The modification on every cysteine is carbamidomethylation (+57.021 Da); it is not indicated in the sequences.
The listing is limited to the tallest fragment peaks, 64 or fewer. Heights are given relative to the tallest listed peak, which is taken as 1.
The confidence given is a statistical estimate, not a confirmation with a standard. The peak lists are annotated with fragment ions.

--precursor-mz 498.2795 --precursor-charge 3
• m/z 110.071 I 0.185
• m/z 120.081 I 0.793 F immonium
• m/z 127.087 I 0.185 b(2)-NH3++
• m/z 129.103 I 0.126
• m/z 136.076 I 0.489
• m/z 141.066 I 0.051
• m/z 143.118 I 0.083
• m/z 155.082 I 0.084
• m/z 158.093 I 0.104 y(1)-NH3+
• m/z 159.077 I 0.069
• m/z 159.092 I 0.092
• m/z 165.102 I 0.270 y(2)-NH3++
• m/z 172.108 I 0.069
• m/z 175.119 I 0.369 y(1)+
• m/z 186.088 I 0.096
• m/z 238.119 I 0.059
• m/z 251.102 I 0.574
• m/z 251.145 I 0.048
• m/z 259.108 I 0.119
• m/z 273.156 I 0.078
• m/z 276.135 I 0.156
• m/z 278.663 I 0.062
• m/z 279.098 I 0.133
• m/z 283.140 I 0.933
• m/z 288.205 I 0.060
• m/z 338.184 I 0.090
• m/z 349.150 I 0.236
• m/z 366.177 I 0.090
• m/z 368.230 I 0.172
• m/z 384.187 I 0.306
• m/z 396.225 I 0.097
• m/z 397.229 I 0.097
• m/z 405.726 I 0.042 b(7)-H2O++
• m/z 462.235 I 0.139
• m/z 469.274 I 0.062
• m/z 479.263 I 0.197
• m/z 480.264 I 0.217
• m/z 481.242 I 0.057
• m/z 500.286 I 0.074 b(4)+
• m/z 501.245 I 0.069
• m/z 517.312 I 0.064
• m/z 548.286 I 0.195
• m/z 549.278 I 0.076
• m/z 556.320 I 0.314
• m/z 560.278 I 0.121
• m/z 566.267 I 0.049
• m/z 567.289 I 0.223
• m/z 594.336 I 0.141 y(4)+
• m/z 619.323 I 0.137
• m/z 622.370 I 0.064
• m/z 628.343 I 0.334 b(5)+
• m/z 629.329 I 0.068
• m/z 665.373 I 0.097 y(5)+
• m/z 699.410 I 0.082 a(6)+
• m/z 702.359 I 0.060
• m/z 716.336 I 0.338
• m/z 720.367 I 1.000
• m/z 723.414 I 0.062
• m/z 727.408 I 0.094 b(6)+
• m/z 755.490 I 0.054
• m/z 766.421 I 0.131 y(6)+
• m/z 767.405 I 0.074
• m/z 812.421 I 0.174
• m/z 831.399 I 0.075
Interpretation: RLTEQVTATFK(+43.01)R, probability 75%; or other, probability 25%
Observed mass: 1491.817 Da

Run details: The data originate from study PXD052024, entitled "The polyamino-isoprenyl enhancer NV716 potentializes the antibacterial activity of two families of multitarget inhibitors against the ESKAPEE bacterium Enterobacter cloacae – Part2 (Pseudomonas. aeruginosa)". The sample was obtained from Pseudomonas aeruginosa BWHPSA046. Sample conditions: strain: PAO1; material: total cell lysate; extract: streptavidin enrichment of desthiobiotin-clicked proteins. Proteins were subjected to digestion with trypsin. The instrument was Q Exactive Plus. These are deconvoluted peaks, so an ion of higher charge, the precursor included, can appear at its 1+ m/z.